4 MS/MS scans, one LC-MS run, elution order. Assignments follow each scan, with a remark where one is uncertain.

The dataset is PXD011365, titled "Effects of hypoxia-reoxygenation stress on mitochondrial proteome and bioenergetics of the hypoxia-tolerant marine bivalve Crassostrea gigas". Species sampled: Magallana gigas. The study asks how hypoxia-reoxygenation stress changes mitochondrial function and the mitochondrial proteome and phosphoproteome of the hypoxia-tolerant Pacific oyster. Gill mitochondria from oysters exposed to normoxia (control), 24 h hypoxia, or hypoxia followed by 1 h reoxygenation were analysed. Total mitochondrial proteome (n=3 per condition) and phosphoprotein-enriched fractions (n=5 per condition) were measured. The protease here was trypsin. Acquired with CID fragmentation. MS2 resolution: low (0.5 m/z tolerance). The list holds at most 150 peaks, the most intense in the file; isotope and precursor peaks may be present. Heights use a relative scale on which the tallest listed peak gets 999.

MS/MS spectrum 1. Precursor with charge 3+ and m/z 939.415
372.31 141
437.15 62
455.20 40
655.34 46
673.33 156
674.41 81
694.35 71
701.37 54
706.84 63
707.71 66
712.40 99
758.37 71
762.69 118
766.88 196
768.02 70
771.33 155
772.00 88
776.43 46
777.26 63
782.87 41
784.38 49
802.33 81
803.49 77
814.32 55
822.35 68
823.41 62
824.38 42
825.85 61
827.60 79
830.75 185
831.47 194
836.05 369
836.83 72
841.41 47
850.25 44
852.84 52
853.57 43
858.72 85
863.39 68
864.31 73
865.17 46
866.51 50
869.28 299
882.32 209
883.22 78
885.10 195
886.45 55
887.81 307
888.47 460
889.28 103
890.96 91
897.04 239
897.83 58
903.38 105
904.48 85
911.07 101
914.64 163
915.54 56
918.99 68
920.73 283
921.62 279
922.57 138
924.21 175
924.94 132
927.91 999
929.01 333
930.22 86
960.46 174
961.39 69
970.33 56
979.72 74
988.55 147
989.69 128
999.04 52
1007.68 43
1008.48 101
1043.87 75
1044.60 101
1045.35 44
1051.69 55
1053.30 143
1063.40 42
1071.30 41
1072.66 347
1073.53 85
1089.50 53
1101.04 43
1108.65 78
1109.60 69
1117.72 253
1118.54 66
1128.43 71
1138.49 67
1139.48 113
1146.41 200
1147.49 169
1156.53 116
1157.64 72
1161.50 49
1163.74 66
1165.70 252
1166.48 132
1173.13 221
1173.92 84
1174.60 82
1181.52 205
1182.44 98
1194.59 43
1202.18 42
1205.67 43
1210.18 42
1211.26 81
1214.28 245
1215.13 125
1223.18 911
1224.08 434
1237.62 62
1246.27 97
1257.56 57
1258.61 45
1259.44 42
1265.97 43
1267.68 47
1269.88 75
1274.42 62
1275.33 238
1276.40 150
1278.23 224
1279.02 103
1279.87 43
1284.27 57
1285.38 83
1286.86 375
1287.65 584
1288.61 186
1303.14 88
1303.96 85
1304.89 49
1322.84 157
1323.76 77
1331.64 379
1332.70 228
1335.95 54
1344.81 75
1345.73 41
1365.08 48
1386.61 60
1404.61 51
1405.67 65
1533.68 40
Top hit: not identified
Measured neutral mass: 2815.223 Da

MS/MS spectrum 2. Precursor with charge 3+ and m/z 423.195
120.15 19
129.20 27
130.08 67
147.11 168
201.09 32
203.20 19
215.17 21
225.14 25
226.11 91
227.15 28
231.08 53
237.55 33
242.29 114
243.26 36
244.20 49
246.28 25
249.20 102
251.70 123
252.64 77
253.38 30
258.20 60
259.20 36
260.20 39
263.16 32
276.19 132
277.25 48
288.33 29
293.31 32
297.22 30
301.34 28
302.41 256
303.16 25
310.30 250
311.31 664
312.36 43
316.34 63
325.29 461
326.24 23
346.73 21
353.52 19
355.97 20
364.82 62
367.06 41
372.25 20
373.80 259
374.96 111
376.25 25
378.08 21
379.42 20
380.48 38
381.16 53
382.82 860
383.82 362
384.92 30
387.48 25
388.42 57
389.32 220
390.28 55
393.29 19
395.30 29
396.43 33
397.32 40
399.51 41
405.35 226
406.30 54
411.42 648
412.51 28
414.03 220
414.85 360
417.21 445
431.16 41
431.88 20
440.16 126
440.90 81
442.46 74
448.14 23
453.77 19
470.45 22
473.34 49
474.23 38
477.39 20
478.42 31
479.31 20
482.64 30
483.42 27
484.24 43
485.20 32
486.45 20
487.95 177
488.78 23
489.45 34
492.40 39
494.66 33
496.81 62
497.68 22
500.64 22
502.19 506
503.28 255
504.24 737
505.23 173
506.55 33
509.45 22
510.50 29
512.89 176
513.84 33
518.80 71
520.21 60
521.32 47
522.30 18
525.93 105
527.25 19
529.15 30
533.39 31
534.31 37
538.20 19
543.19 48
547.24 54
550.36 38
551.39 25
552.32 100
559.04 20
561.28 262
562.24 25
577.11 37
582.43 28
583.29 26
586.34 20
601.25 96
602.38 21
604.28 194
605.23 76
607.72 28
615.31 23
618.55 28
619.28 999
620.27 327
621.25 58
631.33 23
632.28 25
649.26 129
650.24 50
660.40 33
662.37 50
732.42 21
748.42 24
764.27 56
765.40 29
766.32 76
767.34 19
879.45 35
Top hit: not identified
Measured neutral mass: 1266.563 Da

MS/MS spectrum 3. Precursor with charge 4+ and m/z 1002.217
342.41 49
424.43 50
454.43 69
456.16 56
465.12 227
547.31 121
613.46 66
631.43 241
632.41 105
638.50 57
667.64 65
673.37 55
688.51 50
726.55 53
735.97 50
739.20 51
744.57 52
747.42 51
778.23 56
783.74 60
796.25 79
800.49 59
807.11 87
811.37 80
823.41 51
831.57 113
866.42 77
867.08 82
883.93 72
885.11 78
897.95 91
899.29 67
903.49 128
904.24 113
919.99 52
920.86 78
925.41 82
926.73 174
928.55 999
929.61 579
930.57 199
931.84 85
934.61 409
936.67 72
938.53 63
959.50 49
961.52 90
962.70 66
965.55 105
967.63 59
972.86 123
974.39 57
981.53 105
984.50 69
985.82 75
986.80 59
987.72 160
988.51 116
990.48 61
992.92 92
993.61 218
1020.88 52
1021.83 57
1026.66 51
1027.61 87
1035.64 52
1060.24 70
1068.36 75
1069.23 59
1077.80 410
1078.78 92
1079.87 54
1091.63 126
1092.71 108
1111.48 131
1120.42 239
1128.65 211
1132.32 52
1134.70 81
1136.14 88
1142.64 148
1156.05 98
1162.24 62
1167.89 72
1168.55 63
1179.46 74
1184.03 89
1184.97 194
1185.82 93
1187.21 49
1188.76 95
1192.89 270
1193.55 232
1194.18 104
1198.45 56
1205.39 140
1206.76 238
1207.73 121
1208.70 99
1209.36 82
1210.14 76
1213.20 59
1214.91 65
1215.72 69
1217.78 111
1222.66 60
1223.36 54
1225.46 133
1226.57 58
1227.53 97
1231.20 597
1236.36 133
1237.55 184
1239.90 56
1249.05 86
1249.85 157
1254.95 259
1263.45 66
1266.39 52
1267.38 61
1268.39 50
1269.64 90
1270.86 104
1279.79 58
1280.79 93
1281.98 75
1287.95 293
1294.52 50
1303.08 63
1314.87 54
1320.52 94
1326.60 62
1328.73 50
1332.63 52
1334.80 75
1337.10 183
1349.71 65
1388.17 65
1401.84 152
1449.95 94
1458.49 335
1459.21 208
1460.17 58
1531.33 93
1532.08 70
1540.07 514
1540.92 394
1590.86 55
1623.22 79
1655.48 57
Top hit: LGGIIQPNDGNC[Propionamide]HLSPDGMYTESSNQDYPSISQVAVK
P(correct): 0.30
Measured neutral mass: 4004.839 Da
Peak assignments: 928.55 = y9; 929.61 = y9 isotope; 1540.07 = b28++; 1077.80 = b20++; 1458.49 = b27++; 1192.89 = b22++; 631.43 = y6; 1206.76 = y11; 1236.36 = b23++; 1091.63 = y10; 1207.73 = y11 isotope; 831.57 = y8; 1092.71 = y10 isotope; 632.41 = y6 isotope; 965.55 = b10; 1188.76 = y11-H2O; 1334.80 = y12; 454.43 = b5; 1590.86 = b15; 744.57 = y7

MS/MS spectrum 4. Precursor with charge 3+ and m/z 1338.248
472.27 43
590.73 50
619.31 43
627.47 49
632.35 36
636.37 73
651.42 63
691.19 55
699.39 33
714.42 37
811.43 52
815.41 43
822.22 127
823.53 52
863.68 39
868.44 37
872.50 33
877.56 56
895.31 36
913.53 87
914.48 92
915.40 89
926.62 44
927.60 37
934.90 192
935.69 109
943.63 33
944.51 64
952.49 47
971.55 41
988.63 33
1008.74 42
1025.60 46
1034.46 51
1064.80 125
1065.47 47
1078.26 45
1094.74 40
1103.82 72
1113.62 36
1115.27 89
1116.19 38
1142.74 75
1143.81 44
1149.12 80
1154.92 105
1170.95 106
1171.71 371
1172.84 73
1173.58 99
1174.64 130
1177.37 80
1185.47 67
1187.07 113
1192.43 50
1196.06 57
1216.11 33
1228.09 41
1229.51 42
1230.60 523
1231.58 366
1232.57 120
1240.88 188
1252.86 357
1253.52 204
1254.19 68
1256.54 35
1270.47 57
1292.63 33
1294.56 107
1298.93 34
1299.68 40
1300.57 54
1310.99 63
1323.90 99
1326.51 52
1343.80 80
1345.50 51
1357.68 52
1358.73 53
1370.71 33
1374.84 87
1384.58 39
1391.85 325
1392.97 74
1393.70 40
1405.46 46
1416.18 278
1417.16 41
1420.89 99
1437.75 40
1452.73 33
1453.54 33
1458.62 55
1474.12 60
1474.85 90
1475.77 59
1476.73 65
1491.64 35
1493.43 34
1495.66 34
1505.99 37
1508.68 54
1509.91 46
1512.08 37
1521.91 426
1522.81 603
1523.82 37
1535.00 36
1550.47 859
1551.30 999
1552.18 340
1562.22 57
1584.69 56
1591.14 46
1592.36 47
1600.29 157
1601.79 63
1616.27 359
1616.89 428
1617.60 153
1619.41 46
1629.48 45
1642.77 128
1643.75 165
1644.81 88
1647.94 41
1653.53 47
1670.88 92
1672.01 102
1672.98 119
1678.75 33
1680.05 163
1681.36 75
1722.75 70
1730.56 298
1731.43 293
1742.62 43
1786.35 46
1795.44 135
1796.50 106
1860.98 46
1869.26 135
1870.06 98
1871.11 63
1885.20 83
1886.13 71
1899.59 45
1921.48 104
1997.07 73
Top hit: EYMETQMGPDYYYGRPYPQ[Deamidated]PAMIGPYVYDMETR
P(correct): 0.55
Measured neutral mass: 4011.722 Da
Peak assignments: 1550.47 = b26++ or y26++; 1230.60 = y10; 1521.91 = y25++; 1171.71 = y20++; 1231.58 = y10 isotope; 1616.27 = y27++; 1252.86 = y21++; 1391.85 = b23++; 1416.18 = y23++; 934.90 = y16++; 1240.88 = y31+++; 1680.05 = y28++; 1600.29 = b27++; 1869.26 = b31++; 1795.44 = y30++; 1642.77 = y14; 822.22 = y14++; 1064.80 = y18++ or b17-NH3++; 1672.98 = b28-H2O++; 1420.89 = b24++; 1173.58 = y9; 1474.85 = y12; 913.53 = y7 or b7; 1343.80 = y11; 651.42 = y5; 1475.77 = y12 isotope; 1508.68 = b12; 1345.50 = b11